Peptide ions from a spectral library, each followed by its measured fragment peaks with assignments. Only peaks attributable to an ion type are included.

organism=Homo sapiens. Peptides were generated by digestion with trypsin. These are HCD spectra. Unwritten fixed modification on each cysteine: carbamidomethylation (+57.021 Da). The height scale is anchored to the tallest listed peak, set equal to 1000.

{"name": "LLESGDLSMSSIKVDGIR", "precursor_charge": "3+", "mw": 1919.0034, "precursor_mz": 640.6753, "mz": [175.12, 199.18, 201.12, 227.18, 260.09, 345.22, 373.17, 389.13, 460.25, 487.79, 559.32, 596.82, 653.36, 687.41, 710.87, 739.39, 782.90, 838.42, 838.92, 847.42, 887.53, 903.97, 974.56, 1105.60, 1174.62, 1192.63, 1305.72, 1420.75], "height": [298, 1000, 256, 403, 124, 369, 57, 76, 74, 71, 116, 217, 148, 208, 87, 138, 311, 100, 130, 307, 177, 75, 383, 251, 42, 385, 40, 18], "ann": ["y1", "a2", "int(LS)", "b2", "int(SGD)", "y3", "int(SGDL)", "int(ESGD)", "y4", "y9²⁺", "y5", "y11²⁺", "y12²⁺", "y6", "y13²⁺", "y14²⁺", "y15²⁺", "y16-H2O²⁺", "y16-NH3²⁺", "y16²⁺", "y8", "y17²⁺", "y9", "y10", "y11-H2O", "y11", "y12", "y13"]}
Certainty: 0.99

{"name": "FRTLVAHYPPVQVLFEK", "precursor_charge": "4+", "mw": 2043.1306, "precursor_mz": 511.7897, "mz": [110.07, 120.08, 129.10, 136.08, 147.11, 233.16, 258.14, 261.16, 294.18, 360.23, 413.24, 422.24, 423.22, 494.77, 536.31, 543.30, 635.38, 641.36, 688.42, 746.41, 825.47, 960.54, 988.54], "height": [200, 930, 345, 285, 168, 1000, 52, 474, 59, 33, 112, 32, 67, 212, 68, 179, 60, 37, 45, 64, 47, 38, 111], "ann": ["imm(H)", "imm(F)", "y1-H2O", "imm(Y)", "y1", "int(LF-CO)", "y2-H2O", "int(LF)", "int(PPV)", "int(VLF)", "b7²⁺", "int(PPVQ)", "y3", "b8²⁺", "y4", "b9²⁺", "y5", "b11²⁺", "b6", "y6-NH3", "b7", "a8", "b8"]}
Certainty: 0.99

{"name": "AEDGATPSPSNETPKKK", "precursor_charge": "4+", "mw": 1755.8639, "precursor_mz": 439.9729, "mz": [129.10, 157.10, 173.06, 173.09, 185.09, 201.09, 226.16, 244.09, 275.21, 299.14, 345.14, 354.25, 355.12, 373.14, 404.89, 416.18, 444.17, 466.26, 500.36, 514.79, 527.21, 558.31, 601.40, 606.83, 612.26, 712.43, 730.45, 827.46, 844.49, 913.51, 914.50, 931.52, 1010.57, 1011.56, 1028.57, 1115.60], "height": [409, 531, 292, 684, 446, 371, 257, 314, 171, 97, 142, 102, 90, 124, 132, 108, 130, 134, 350, 1000, 205, 297, 188, 169, 31, 27, 92, 29, 139, 30, 46, 280, 14, 15, 172, 50], "ann": ["y1-H2O", "int(PS-CO)", "int(DG)", "a2", "int(PS)", "b2", "int(PK)", "int(NE)", "y2", "int(PSN)", "a4", "int(PKK)", "b4-H2O", "b4", "y11³⁺", "a5", "b5", "y8²⁺", "y4", "y9²⁺", "b6-H2O", "y10²⁺", "y5", "y11²⁺", "int(PSPSNE)", "y6-H2O", "y6", "y7-NH3", "y7", "y8-H2O", "y8-NH3", "y8", "y9-H2O", "y9-NH3", "y9", "y10"]}
Certainty: 0.99

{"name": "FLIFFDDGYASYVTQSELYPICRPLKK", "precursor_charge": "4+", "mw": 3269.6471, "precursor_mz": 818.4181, "mz": [120.08, 129.10, 136.08, 147.11, 230.11, 233.16, 261.16, 330.17, 374.24, 408.23, 410.17, 446.19, 485.35, 506.31, 587.84, 668.38, 752.42, 752.92, 866.98, 867.48, 916.51, 917.01, 1011.61, 1041.55, 1042.06, 1118.52, 1174.68, 1258.57, 1287.76, 1302.15, 1302.65, 1416.80, 1503.84, 1504.84], "height": [618, 179, 1000, 77, 89, 516, 470, 62, 113, 29, 31, 25, 36, 94, 58, 51, 127, 160, 260, 361, 131, 214, 489, 129, 239, 45, 150, 37, 70, 30, 84, 28, 53, 58], "ann": ["imm(F)", "y1-H2O", "imm(Y)", "y1", "int(TQ)", "a2", "b2", "int(SEL)", "b3", "int(IFF)", "int(FFD)", "int(TQSE)", "y4", "y8²⁺", "y9²⁺", "b5", "y12²⁺", "y12²⁺ M+1", "y14²⁺", "y14²⁺ M+1", "y15²⁺", "y15²⁺ M+1", "y8", "y17²⁺", "y17²⁺ M+1", "b9", "y9", "b11-H2O", "y10", "y22²⁺", "y22²⁺ M+1", "y11", "y12", "y12 M+1"]}
Certainty: 0.99

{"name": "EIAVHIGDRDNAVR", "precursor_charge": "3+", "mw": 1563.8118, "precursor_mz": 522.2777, "mz": [110.07, 175.12, 215.14, 223.16, 225.12, 243.13, 251.15, 296.16, 308.17, 314.17, 365.70, 417.89, 441.57, 451.73, 459.27, 508.27, 516.27, 576.80, 626.33, 653.34, 661.85, 718.39, 730.39, 885.42, 998.50], "height": [232, 227, 572, 59, 47, 121, 44, 85, 70, 66, 81, 75, 111, 325, 111, 482, 312, 855, 338, 63, 1000, 60, 32, 93, 46], "ann": ["imm(H)", "y1", "a2", "int(HI-CO)", "b2-H2O", "b2", "int(HI)", "b3-H2O", "int(AVH)", "b3", "y6²⁺", "y11³⁺", "y12³⁺", "y8²⁺", "y4", "y9²⁺", "precursor-H2O³⁺", "y10²⁺", "y11²⁺", "y12-NH3²⁺", "y12²⁺", "y13²⁺", "y6", "y8-NH3", "y9-NH3"]}
Certainty: 0.99